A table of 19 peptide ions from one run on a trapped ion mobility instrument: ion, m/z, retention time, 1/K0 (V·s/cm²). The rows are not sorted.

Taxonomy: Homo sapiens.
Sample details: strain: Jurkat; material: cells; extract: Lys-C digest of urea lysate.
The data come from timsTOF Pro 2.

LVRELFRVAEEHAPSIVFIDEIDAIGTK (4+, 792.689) RT 46.5 min; 1/K0 = 1.036
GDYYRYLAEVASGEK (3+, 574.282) RT 35.1 min; 1/K0 = 0.817
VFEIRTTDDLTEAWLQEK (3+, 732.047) RT 40.2 min; 1/K0 = 0.982
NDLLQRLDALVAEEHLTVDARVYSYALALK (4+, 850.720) RT 50.2 min; 1/K0 = 1.061
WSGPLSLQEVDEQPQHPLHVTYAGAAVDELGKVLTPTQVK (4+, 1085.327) RT 42.4 min; 1/K0 = 1.200
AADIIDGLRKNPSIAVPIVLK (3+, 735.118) RT 39.6 min; 1/K0 = 0.993
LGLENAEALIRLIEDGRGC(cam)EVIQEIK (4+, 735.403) RT 50.3 min; 1/K0 = 0.950
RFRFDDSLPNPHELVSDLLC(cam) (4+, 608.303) RT 45.4 min; 1/K0 = 0.803
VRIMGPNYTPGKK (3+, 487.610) RT 20.5 min; 1/K0 = 0.795
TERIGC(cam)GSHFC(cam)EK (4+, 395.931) RT 16.7 min; 1/K0 = 0.754
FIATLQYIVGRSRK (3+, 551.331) RT 32.6 min; 1/K0 = 0.826
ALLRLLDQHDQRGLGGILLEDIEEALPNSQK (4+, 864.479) RT 48.8 min; 1/K0 = 1.086
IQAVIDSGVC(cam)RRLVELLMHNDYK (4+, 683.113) RT 43.1 min; 1/K0 = 0.904
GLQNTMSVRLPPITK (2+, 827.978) RT 32.9 min; 1/K0 = 1.116
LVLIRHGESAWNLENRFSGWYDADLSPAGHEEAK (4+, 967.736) RT 36.9 min; 1/K0 = 1.131
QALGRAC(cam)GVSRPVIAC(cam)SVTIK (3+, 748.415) RT 26.6 min; 1/K0 = 0.986
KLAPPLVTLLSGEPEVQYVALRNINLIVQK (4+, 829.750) RT 51.9 min; 1/K0 = 1.098
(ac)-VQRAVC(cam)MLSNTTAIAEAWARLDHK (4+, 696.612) RT 50.2 min; 1/K0 = 0.909
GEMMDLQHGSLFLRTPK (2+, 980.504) RT 33.4 min; 1/K0 = 1.161